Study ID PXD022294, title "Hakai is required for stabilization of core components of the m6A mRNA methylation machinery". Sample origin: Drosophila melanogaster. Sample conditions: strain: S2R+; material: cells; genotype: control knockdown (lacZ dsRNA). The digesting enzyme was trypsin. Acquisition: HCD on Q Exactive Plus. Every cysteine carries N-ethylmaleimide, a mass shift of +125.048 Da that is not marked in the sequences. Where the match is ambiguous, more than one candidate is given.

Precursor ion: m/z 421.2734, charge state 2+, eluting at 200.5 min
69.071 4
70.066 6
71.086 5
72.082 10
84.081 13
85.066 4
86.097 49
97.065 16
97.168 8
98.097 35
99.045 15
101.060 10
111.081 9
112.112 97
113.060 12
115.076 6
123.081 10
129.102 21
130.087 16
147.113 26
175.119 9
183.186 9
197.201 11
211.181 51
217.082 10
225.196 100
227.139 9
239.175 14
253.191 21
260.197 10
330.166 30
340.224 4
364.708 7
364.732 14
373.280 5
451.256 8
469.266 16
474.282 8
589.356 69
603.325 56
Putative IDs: {"[Delta:H(2)C(2)]-IISELLK": 0.85}
Modifications: an acetaldehyde adduct on the N-terminus
Precursor mass error: +0.2 ppm
Share of listed intensity explained: 59%
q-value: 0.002
Neutral mass: 840.532 Da
Order taken from the database: I1-I2
Peaks accounted for:
69.071 4 unassigned
70.066 6 unassigned
71.086 5 unassigned
72.082 10 unassigned
84.081 13 imm. K-17
85.066 4 unassigned
86.097 49 imm. L/I
97.065 16 unassigned
97.168 8 unassigned
98.097 35 unassigned
99.045 15 unassigned
101.060 10 unassigned
111.081 9 unassigned
112.112 97 a(1)
113.060 12 unassigned
115.076 6 unassigned
123.081 10 unassigned
129.102 21 y(1)-18
130.087 16 y(1)-17
147.113 26 y(1)
175.119 9 unassigned
183.186 9 unassigned
197.201 11 unassigned
211.181 51 unassigned
217.082 10 int SE
225.196 100 a(2)
227.139 9 unassigned
239.175 14 unassigned
253.191 21 b(2)
260.197 10 y(2)
330.166 30 int ISE
340.224 4 b(3)
364.708 7 unassigned
364.732 14 unassigned
373.280 5 y(3)
451.256 8 b(4)-18
469.266 16 b(4)
474.282 8 unassigned
589.356 69 y(5)
603.325 56 unassigned